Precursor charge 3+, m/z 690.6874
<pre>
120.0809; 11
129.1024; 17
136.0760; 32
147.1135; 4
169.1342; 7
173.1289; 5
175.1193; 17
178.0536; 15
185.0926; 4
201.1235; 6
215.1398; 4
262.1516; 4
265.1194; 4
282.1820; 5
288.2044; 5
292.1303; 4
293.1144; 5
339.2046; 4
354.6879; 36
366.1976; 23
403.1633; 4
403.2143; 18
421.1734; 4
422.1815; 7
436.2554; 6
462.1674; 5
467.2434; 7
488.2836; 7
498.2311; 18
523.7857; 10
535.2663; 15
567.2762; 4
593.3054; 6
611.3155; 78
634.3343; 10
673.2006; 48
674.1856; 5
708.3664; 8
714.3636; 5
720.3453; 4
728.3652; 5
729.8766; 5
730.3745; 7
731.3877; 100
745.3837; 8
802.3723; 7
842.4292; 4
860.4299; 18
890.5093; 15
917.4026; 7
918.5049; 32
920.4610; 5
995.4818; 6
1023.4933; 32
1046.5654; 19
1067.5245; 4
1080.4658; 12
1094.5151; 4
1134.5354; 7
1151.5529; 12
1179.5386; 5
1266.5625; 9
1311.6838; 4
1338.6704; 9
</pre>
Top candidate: ERPDLPPIQYEPVLC[Carbamidomethyl]SR via the M+1 peak
Posterior probability: 90%
Formula: C91H145N25O28S | Theoretical neutral mass: 2068.0412 Da | Explained intensity: 72% | Protein match: Protein transport protein Sec23A (SEC23A, Q15436) | Protein positions: 47-63 | Residues the ladder does not order: E1-D4
Assigned peaks: y6 731.3877, b5 611.3155, b6(2+) 354.6879, imm Y 136.0760, y8 1023.4933, b8 918.5049, y6(2+) 366.1976, b9 1046.5654, y7 860.4299, b7(2+) 403.2143, b4 498.2311, y1 175.1193, y4 535.2663, a8 890.5093, y9 1151.5529, y5 634.3343, b9(2+) 523.7857, b11 1338.6704, b6 708.3664, y3 422.1815, y9-NH3 1134.5354, y12(2+) 13C 730.3745, b5-H2O 593.3054, int(PPIQ) 436.2554, y6-NH3 714.3636, int(YE) 293.1144, int(PPIQYE) 728.3652, y12(2+) 729.8766, int(QY) 292.1303, int(YE-CO) 265.1194, y9-H2O(2+) 567.2762, int(QYE-H2O) 403.1633, y2 262.1516, int(PIQ) 339.2046, int(QYE) 421.1734

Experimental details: Organism: Homo sapiens. Sample details: clinical group: histologically normal; time: fetal; material: liver; extract: basic reversed-phase peptide fractionation; method: basic reversed-phase fractionation, LTQ Orbitrap Elite; fraction: 11. Digest: trypsin. Peptides were fragmented with HCD.